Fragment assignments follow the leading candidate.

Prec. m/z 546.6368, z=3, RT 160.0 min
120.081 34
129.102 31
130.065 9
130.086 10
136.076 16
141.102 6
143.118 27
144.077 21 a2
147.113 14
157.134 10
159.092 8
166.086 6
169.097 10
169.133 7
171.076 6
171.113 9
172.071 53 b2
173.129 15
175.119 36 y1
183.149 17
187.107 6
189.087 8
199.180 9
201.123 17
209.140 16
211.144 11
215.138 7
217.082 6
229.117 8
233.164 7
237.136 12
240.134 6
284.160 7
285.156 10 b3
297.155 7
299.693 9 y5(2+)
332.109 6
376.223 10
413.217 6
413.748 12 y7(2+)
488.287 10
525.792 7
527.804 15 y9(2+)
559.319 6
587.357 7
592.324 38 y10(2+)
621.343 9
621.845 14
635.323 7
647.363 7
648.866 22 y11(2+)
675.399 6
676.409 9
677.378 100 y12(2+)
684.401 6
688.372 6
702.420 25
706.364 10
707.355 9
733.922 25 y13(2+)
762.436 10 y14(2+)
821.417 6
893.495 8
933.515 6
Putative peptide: [+57.0215]-GGLGIELDLDRVPAR - 0.85; none of these - 0.15
Modified residues: carbamidomethylation on the N-terminus
Molecular formula: C70H120N22O23
Precursor error: -0.7 ppm
Backbone bonds with an ion: 9 of 14
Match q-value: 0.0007
Neutral mass: 1636.889 Da
Order not shown by the fragments: L7-D8, L9-D10, R11-A14

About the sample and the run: The proteins were cleaved with trypsin. Recorded with HCD fragmentation (instrument: Q Exactive).